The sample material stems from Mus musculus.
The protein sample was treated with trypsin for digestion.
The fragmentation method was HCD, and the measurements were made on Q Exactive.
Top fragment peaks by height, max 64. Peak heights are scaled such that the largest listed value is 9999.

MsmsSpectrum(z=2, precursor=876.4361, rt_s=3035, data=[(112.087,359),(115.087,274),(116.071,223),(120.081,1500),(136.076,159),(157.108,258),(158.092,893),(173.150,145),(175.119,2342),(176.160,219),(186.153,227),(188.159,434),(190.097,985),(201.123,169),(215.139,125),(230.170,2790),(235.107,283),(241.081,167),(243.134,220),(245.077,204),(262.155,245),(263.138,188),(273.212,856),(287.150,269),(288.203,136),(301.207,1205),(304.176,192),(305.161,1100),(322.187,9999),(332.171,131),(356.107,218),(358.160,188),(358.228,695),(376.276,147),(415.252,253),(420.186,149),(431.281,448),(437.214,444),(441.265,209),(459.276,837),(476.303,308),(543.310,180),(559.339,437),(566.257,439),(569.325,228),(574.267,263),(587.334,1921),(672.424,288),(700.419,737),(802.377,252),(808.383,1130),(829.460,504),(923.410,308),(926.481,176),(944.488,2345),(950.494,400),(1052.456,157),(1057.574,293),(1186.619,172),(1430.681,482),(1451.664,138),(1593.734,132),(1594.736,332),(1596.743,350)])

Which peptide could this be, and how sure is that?
1) [TMT6plex]-AGTQIEN[Deamidated]IEEDFR, almost certain, 99%

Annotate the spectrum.
175.119 is y1 | 322.187 is y2 | 437.214 is y3 | 566.257 is y4 | 808.383 is y6 | 923.410 is y7 | 1052.456 is y8 | 1451.664 is y12 | 301.207 is b1 | 358.228 is b2 | 459.276 is b3 | 587.334 is b4 | 700.419 is b5 | 829.460 is b6 | 944.488 is b7 | 1057.574 is b8 | 1186.619 is b9 | 1430.681 is b11 | 157.108 is y1-H2O | 158.092 is y1-NH3 | 304.176 is y2-H2O | 305.161 is y2-NH3 | 420.186 is y3-NH3 | 574.267 is y9-H2O(2+) | 441.265 is b3-H2O | 569.325 is b4-H2O | 926.481 is b7-H2O | 273.212 is a1 | 431.281 is a3 | 559.339 is a4 | 672.424 is a5 | 215.139 is int(IE-CO) | 243.134 is int(IE) | 245.077 is int(EN[Deamidated]) | 358.160 is int(IEN[Deamidated]) | 112.087 is R-NH3 immonium | 120.081 is F immonium | 230.170 is whole tag

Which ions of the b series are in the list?
b1, b2, b3, b4, b5, b6, b7, b8, b9 and b11.